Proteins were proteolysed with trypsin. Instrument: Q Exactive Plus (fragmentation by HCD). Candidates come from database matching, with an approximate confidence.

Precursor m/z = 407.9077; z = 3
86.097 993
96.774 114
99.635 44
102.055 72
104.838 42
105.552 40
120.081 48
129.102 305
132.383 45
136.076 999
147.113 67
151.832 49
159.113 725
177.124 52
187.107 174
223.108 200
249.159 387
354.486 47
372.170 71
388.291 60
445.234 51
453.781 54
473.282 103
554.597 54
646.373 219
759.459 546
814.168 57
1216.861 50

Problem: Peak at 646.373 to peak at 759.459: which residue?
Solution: The step is 113.086; leucine or isoleucine (L/I) has residue mass 113.084 and matches it.

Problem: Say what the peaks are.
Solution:
* 147.11 = y1 +K
* 388.29 = y3 +LK
* 646.37 = y5 +EE
* 759.46 = y6 +L
* 473.28 = y8(2+) +SV
* 129.10 = y1-18
* 249.16 = a2
* 159.11 = int SV-28
* 187.11 = int SV
* 86.10 = immonium L/I
* 102.06 = immonium E
* 136.08 = immonium Y

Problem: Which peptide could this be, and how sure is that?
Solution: LYSVLEELKK
Confidence: 0.99
Alternative assignments: none close

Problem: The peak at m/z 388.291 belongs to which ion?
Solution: Identity of m/z 388.291: y3 - the last 3 residues (LKK), charge 1+.

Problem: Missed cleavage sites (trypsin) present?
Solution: Missed sites: 1, after K9.